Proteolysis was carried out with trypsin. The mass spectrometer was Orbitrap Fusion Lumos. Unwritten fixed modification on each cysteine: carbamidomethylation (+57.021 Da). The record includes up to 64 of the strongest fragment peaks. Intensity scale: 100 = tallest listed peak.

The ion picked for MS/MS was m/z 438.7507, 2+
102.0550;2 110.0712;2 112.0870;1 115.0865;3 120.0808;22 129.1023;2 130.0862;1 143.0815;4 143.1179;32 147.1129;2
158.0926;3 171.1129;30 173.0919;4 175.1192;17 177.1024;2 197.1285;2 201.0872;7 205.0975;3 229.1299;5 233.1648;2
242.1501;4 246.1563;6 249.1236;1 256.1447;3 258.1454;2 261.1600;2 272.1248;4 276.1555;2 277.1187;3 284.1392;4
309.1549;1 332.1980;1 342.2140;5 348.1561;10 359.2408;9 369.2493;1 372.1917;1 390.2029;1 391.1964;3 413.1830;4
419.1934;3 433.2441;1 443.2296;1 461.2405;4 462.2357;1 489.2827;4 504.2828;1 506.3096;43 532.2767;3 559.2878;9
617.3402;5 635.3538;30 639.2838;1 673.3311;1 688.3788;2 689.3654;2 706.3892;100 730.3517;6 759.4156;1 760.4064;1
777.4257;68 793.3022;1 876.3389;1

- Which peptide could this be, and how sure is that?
  VAAEFLAR
Confidence in the match: high

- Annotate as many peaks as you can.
  102.06	imm E
112.09	imm R-NH3
115.09	int(AA-CO)
120.08	imm F
143.08	int(AA)
143.12	a2
158.09	y1-NH3
171.11	b2
173.09	int(AE-CO)
175.12	y1
201.09	int(AE)
229.13	y2-NH3
233.16	int(FL-CO)
242.15	b3
246.16	y2
249.12	int(EF-CO)
261.16	int(FL)
272.12	int(AAE)
277.12	int(EF)
332.20	int(FLA)
342.21	y3-NH3
348.16	int(AEF)
359.24	y3
372.19	int(EFL-H2O)
390.20	int(EFL)
419.19	int(AAEF)
461.24	int(AEFL)
489.28	y4-NH3
506.31	y4
617.34	y5-H2O
635.35	y5
688.38	y6-H2O
689.37	y6-NH3
706.39	y6
759.42	y7-H2O
760.41	y7-NH3
777.43	y7

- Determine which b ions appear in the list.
  b2 and b3.

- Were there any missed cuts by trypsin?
  None present.

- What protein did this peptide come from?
  aspartate transaminase (g.39572, A0A1B6FB09, Cuerna arida), residues 94 to 101.

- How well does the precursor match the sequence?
  Theoretical m/z 438.7505; mass error +0.4 ppm.